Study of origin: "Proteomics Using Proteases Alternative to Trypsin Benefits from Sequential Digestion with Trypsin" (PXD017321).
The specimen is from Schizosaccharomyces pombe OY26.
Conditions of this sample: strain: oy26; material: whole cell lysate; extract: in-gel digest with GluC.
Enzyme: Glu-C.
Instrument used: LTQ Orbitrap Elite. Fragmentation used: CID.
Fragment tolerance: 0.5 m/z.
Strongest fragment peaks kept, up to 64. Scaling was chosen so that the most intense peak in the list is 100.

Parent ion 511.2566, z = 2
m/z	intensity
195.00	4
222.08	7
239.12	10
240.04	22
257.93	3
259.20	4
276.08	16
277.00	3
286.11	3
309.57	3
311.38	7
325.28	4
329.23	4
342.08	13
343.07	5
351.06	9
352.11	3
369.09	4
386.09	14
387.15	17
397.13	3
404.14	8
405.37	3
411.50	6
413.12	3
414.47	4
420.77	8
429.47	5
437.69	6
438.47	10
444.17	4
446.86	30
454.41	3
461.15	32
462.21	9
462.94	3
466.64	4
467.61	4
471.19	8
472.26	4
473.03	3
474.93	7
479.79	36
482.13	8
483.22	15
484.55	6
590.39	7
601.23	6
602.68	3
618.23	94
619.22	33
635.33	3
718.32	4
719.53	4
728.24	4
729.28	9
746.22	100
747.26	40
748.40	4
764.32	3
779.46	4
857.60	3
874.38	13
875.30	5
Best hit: RANFEQKE (99%)
Elemental formula: C43H68N14O15
Monoisotopic mass: 1020.4989 Da
Precursor error: -0.2 ppm
Bond coverage: 4 of 7
Taxon: Schizosaccharomyces pombe
Measured neutral mass: 1020.499 Da
Peak annotations: y2 276.08 | b3 342.08 | y3-H2O 386.09 | y3-NH3 387.15 | y3 404.14 | b4-H2O 471.19 | b5-NH3 601.23 | b5 618.23 | b5 isotope 619.22 | a6 718.32 | b6-H2O 728.24 | b6-NH3 729.28 | b6 746.22 | b6 isotope 747.26 | b7 874.38 | b7 isotope 875.30